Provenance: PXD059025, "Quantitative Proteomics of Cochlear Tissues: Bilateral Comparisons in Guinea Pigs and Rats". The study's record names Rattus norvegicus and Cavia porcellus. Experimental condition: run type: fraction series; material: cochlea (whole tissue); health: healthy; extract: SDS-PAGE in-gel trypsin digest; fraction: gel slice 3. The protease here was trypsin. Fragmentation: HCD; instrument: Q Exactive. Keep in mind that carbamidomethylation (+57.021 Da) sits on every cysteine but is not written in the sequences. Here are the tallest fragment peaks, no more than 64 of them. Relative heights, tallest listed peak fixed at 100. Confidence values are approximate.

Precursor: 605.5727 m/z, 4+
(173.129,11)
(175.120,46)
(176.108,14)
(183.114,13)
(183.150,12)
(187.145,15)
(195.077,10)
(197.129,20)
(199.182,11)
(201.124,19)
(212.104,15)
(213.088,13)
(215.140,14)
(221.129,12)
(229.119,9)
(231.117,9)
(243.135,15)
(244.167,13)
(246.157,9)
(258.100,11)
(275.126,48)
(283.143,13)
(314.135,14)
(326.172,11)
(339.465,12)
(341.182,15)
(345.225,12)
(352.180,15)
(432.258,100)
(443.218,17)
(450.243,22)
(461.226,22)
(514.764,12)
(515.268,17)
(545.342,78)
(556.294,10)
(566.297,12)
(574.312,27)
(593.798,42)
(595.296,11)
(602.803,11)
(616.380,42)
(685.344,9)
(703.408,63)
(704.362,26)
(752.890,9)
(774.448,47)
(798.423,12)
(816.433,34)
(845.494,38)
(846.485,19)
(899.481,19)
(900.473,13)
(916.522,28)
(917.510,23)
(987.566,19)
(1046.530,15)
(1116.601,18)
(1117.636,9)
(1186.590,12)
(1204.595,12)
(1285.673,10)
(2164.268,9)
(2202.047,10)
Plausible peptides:
1. HHSVLELTETGVEAAAASAISVAR [very strong, 99%]
PTMs: none
Elemental formula: C103H171N31O36
Theoretical neutral mass: 2418.2503 Da
Precursor error: +4.7 ppm
Intensity explained: 74%
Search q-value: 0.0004
Protein: Plasma protease C1 inhibitor (SERPING1, A0A286XGF8)
Protein positions: 521-544
Taxon: Cavia porcellus
Neutral mass: 2418.262 Da
Peak labels: 173.129 internal-IS-CO, 175.120 y1, 183.114 internal-IS-H2O, 187.145 internal-LT-CO, 197.129 internal-LT-H2O, 201.124 internal-IS, 215.140 internal-LT, 229.119 internal-VE, 231.117 b4^2, 243.135 internal-LE, 246.157 y2, 275.126 b2, 345.225 y3, 352.180 b6^2, 432.258 y4, 443.218 b4-H2O, 450.243 b8-H2O^2, 461.226 b4, 514.764 b9-H2O^2, 545.342 y5, 556.294 b5-H2O, 574.312 b5, 593.798 b11-H2O^2, 602.803 b11^2, 616.380 y6, 685.344 b6-H2O, 703.408 y7, 774.448 y8, 798.423 b7-H2O, 816.433 b7, 845.494 y9, 899.481 b8-H2O, 916.522 y10, 987.566 y11, 1046.530 b9, 1116.601 y12, 1186.590 b11-H2O, 1204.595 b11